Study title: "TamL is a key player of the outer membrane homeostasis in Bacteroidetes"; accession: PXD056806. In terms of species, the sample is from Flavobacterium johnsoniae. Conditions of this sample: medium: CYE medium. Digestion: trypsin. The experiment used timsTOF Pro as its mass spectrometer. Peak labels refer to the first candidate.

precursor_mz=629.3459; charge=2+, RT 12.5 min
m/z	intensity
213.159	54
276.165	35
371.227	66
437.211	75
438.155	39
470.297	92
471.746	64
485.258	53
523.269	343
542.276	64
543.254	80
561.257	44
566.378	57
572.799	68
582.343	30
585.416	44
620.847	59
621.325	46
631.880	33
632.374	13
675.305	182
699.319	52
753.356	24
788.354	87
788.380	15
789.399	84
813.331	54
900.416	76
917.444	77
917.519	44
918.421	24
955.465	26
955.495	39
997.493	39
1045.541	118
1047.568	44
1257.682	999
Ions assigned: 1257.682 = prec; 523.269 = y8^2; 675.305 = y5; 1045.541 = y8; 470.297 = b4; 543.254 = y4-H2O; 917.444 = y7; 900.416 = y7-NH3; 572.799 = y9^2; 371.227 = KEL internal; 213.159 = b2; 561.257 = y4; 955.495 = b8; 788.380 = y6
Likeliest peptide: IVKELNEEQR (prob. 99%)
Formula: C53H92N16O19
Calculated monoisotopic mass: 1256.6725 Da
Bonds covered: 7 of 9
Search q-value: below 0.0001
Protein: Uncharacterized protein (Fjoh_4154, A5FCA6)
Organism: Flavobacterium johnsoniae
Precursor neutral mass: 1256.677 Da
Stretches of unproven order: Q9-R10